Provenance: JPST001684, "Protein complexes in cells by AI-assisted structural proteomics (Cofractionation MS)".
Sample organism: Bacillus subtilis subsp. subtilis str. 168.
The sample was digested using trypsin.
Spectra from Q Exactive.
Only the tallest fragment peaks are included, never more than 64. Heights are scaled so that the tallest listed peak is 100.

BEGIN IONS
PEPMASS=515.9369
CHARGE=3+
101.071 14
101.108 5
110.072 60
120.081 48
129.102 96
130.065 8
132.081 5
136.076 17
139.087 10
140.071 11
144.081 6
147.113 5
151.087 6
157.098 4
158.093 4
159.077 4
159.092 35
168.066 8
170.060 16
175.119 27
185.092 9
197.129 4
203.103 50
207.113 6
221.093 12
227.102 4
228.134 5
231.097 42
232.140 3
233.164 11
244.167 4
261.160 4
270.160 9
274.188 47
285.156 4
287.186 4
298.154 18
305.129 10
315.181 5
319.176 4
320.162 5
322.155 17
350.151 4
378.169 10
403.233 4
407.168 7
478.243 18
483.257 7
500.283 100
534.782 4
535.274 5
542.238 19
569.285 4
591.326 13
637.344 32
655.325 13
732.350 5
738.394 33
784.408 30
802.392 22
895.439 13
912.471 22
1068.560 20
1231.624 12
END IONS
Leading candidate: KWYGVQFHPEVR
Conf.: 0.99
Molecular formula: C74H104N20O17
Precursor error: +0.0 ppm
Bond coverage: 10 of 11
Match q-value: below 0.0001
Protein: GMP synthase [glutamine-hydrolyzing] (guaA, P29727)
Position in protein: 165-176
Species: Bacillus subtilis
Neutral mass: 1544.789 Da
Order taken from the database: K1-W2
Annotation: Imm-Q at 101.071, a(1) at 101.108, Imm-H at 110.072, Imm-F at 120.081, internal-GV-CO at 129.102, Imm-Y at 136.076, internal-GV at 157.098, b(2)^2 at 158.093, Imm-W at 159.092, y(1) at 175.119, internal-YG at 221.093, internal-PE at 227.102, internal-VQ at 228.134, y(2) at 274.188, internal-GVQ at 285.156, a(2) at 287.186, b(2)-NH3 at 298.154, b(2) at 315.181, y(5)^2 at 319.176, internal-YGV at 320.162, internal-WY-CO at 322.155, internal-WY at 350.151, y(3) at 403.233, b(3) at 478.243, y(4)-NH3 at 483.257, y(4) at 500.283, y(9)^2 at 534.782, b(4) at 535.274, y(5) at 637.344, y(6) at 784.408, y(7)-NH3 at 895.439, y(7) at 912.471, y(9) at 1068.560, y(10) at 1231.624